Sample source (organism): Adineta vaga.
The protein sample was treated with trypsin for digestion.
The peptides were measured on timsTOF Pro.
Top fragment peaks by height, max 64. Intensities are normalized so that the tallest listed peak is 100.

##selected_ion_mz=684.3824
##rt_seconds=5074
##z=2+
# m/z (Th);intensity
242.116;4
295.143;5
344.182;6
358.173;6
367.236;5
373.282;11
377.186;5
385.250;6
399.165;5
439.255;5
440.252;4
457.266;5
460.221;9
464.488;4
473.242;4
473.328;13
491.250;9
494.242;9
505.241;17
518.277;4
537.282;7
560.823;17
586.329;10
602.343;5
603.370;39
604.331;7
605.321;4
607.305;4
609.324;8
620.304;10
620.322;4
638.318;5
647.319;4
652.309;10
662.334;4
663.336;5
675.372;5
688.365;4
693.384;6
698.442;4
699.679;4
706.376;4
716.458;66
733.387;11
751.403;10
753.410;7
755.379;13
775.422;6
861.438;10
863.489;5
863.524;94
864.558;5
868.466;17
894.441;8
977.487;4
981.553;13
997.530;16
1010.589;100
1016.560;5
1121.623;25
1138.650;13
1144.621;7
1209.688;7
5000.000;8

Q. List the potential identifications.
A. SAAQFFLETLIK
ID confidence: very high

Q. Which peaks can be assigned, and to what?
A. {"y(8)": 1010.589, "y(7)": 863.524, "y(6)": 716.458, "y(5)": 603.370, "y(9)-NH3": 1121.623, "y(9)-H2O 2+": 560.823, "b(5)": 505.241, "y(9)": 1138.650, "y(3)": 373.282, "b(6)": 652.309, "internal-FLET": 491.250, "internal-AQFF": 494.242, "b(8)": 894.441, "y(10)": 1209.688, "internal-LET": 344.182, "b(4)": 358.173, "internal-LETL": 457.266, "internal-FF": 295.143, "p-H2O 2+": 675.372, "y(6)-H2O": 698.442}

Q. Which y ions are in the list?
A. y3, y5, y6, y7, y8, y9 and y10.

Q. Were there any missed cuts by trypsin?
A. No site was missed.

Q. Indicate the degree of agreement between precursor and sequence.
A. Computed m/z 684.3821, giving +0.4 ppm error.